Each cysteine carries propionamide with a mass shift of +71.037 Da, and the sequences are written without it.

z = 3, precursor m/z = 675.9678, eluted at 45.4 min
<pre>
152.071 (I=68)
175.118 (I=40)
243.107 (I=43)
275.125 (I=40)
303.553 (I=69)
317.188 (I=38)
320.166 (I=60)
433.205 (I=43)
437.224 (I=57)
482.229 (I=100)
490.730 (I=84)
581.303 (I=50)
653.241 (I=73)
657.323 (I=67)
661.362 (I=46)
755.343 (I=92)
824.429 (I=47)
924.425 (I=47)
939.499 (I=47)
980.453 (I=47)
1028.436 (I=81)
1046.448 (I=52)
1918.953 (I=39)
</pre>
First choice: DGTAGAHFMASPQCVGYSR
Confidence in the match: probable, 90%
Elemental formula: C85H128N26O28S2 | Matched intensity: 31% | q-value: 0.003 | Observed mass: 2024.882 Da | Stretches of unproven order: D1-S11, P12-Q13, G16-S18
Ion assignments:
<pre>
152.071 (I=68) [?]
175.118 (I=40) [y1]
243.107 (I=43) [?]
275.125 (I=40) [?]
303.553 (I=69) [?]
317.188 (I=38) [?]
320.166 (I=60) [?]
433.205 (I=43) [?]
437.224 (I=57) [?]
482.229 (I=100) [y4]
490.730 (I=84) [y8²⁺]
581.303 (I=50) [y5]
653.241 (I=73) [?]
657.323 (I=67) [?]
661.362 (I=46) [?]
755.343 (I=92) [y6]
824.429 (I=47) [?]
924.425 (I=47) [?]
939.499 (I=47) [?]
980.453 (I=47) [y8]
1028.436 (I=81) [?]
1046.448 (I=52) [?]
1918.953 (I=39) [?]
</pre>

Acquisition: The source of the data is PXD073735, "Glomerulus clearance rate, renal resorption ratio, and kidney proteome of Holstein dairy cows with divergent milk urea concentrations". The analysed material came from Bos taurus. Sample conditions: strain: German Holstein; material: kidney cortex and medulla; medium: total mixed ration, 15% crude protein. Protease: trypsin. Acquisition was done on Q Exactive HF.